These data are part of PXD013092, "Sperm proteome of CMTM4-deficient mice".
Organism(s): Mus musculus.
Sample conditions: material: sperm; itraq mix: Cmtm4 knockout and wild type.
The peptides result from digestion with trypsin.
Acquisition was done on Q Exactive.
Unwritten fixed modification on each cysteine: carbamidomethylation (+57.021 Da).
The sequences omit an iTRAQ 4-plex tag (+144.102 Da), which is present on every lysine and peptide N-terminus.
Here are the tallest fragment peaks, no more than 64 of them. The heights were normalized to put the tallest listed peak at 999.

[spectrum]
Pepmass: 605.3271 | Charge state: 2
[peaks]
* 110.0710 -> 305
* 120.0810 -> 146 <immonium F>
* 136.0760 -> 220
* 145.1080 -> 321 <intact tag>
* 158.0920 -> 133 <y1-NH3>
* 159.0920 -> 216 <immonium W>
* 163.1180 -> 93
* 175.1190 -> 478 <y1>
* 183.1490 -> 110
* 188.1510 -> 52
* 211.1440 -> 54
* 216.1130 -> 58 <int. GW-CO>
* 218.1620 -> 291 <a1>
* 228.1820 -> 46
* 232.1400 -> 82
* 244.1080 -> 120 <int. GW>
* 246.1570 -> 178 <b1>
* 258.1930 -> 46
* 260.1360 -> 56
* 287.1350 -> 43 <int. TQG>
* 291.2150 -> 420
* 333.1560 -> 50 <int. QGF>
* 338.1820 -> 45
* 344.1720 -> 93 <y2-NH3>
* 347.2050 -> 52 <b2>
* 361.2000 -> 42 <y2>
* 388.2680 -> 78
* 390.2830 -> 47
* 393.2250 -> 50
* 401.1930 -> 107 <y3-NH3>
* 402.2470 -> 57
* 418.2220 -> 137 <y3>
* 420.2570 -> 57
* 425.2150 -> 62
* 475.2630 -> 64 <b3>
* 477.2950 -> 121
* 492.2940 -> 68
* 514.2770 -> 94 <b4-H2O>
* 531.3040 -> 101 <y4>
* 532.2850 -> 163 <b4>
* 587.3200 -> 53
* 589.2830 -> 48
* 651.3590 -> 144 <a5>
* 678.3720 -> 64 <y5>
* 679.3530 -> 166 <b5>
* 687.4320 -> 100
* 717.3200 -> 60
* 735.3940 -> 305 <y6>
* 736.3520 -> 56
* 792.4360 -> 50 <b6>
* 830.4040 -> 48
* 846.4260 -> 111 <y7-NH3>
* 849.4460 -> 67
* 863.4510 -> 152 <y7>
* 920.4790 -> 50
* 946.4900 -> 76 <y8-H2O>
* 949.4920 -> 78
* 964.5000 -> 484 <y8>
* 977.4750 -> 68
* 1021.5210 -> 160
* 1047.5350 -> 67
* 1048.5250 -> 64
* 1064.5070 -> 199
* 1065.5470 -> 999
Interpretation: TTQGFIGWR
How sure: almost certain, 99%
Calculated mass: 1208.6424 Da
Share of listed intensity explained: 51%
Cleavages seen: 8 of 8
Measured neutral mass: 1208.640 Da